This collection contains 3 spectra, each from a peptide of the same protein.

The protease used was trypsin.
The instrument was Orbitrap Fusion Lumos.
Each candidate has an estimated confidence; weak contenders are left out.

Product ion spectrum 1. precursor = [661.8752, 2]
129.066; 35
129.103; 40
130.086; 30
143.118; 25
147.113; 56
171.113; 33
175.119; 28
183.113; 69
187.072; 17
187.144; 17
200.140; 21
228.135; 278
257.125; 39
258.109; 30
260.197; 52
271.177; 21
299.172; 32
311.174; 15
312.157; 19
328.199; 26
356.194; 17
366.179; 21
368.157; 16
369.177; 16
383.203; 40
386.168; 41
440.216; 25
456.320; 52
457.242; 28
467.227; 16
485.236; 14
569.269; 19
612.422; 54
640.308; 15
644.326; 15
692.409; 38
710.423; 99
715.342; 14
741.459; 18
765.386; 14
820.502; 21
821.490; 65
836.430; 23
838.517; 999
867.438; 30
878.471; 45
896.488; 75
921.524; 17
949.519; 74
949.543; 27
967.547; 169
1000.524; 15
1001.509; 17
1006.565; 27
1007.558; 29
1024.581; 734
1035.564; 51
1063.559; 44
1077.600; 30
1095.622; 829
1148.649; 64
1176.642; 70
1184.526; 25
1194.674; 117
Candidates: {"GAVAGEPERPVLK": "near certain, 99%"}
Labelled peaks: 129.07 = b2; 129.10 = y1-H2O; 130.09 = y1-NH3; 143.12 = internal AV-CO; 147.11 = y1; 171.11 = internal AV; 187.07 = internal GE; 200.14 = a3; 228.14 = b3; 258.11 = internal AGE; 260.20 = y2; 271.18 = a4; 299.17 = b4; 328.20 = a5; 356.19 = b5; 383.20 = internal PER; 456.32 = y4; 457.24 = a6; 467.23 = b6-H2O; 485.24 = b6; 612.42 = y5; 692.41 = internal PERPVL; 741.46 = y6; 820.50 = y7-H2O; 821.49 = y7-NH3; 838.52 = y7; 867.44 = b9; 949.54 = y8-H2O; 967.55 = y8; 1006.57 = y9-H2O; 1007.56 = y9-NH3; 1024.58 = y9; 1035.56 = a11; 1063.56 = b11; 1077.60 = y10-H2O; 1095.62 = y10; 1148.65 = a12; 1176.64 = b12; 1194.67 = y11

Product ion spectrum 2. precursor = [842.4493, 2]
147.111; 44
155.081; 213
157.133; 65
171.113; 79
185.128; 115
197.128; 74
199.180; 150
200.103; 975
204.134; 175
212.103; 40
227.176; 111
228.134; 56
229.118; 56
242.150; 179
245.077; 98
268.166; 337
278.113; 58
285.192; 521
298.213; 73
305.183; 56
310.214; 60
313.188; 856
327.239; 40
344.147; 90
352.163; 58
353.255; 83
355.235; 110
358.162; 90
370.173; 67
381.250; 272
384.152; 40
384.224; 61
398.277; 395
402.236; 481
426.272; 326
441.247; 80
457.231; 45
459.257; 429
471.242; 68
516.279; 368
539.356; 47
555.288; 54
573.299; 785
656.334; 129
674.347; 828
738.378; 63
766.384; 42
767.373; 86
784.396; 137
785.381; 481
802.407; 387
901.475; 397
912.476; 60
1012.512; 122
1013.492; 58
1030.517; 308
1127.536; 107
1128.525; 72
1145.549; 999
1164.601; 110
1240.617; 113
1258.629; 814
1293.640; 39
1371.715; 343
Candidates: {"GAALLIDEVQTGGGPTGK": "near certain, 99%"}
Labelled peaks: 147.11 = y1; 155.08 = internal GP; 157.13 = internal AL-CO; 185.13 = internal AL; 199.18 = internal LL-CO; 200.10 = b3; 204.13 = y2; 212.10 = internal GGP; 227.18 = internal LL; 228.13 = internal VQ; 229.12 = internal ID; 245.08 = internal DE; 285.19 = a4; 298.21 = internal ALL; 305.18 = y3; 313.19 = b4; 344.15 = internal DEV; 358.16 = internal IDE; 384.22 = y4-H2O; 398.28 = a5; 402.24 = y4; 426.27 = b5; 441.25 = y5-H2O; 457.23 = internal IDEV; 459.26 = y5; 471.24 = internal LIDE; 516.28 = y6; 539.36 = b6; 555.29 = y7-H2O; 573.30 = y7; 656.33 = y8-H2O; 674.35 = y8; 784.40 = y9-H2O; 785.38 = y9-NH3; 802.41 = y9; 901.48 = y10; 1012.51 = y11-H2O; 1013.49 = y11-NH3; 1030.52 = y11; 1127.54 = y12-H2O; 1128.53 = y12-NH3; 1145.55 = y12; 1240.62 = y13-H2O; 1258.63 = y13; 1371.72 = y14

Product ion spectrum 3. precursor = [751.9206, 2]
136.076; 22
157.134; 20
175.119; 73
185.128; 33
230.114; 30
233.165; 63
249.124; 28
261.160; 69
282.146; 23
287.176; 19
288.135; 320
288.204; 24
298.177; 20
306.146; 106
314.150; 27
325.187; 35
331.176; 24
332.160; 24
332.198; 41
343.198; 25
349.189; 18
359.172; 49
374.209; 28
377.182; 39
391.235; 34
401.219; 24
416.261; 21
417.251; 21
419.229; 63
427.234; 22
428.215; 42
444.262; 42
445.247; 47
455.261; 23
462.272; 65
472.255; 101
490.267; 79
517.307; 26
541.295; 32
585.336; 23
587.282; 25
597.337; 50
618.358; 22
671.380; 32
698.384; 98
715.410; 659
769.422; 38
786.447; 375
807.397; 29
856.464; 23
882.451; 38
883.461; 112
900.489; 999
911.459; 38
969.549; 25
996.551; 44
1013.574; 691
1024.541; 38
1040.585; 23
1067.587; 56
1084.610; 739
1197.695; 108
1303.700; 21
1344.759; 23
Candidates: {"GTFLAINAPTTQLR": "near certain, 99%"}
Labelled peaks: 157.13 = internal LA-CO; 175.12 = y1; 185.13 = internal LA; 230.11 = internal TQ; 233.17 = internal FL-CO; 249.12 = internal TF; 261.16 = internal FL; 288.14 = b3-H2O; 288.20 = y2; 306.15 = b3; 325.19 = internal TQL-H2O; 332.20 = internal FLA; 343.20 = internal TQL; 391.24 = a4; 401.22 = b4-H2O; 416.26 = y3; 419.23 = b4; 428.22 = internal PTTQ; 462.27 = a5; 472.26 = b5-H2O; 490.27 = b5; 517.31 = y4; 541.30 = internal PTTQL; 585.34 = b6-H2O; 618.36 = y5; 698.38 = y6-NH3; 715.41 = y6; 769.42 = y7-NH3; 786.45 = y7; 883.46 = y8-NH3; 900.49 = y8; 996.55 = y9-NH3; 1013.57 = y9; 1067.59 = y10-NH3; 1084.61 = y10; 1197.70 = y11; 1344.76 = y12

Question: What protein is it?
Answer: (S)-3-amino-2-methylpropionate transaminase (g.39442, A0A1B6FKA1, Cuerna arida).

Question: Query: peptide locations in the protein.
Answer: GAVAGEPERPVLK (32-44), GAALLIDEVQTGGGPTGK (318-335), GTFLAINAPTTQLR (435-448).

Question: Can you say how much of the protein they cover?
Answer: 45 of 499 residues, which is 9%.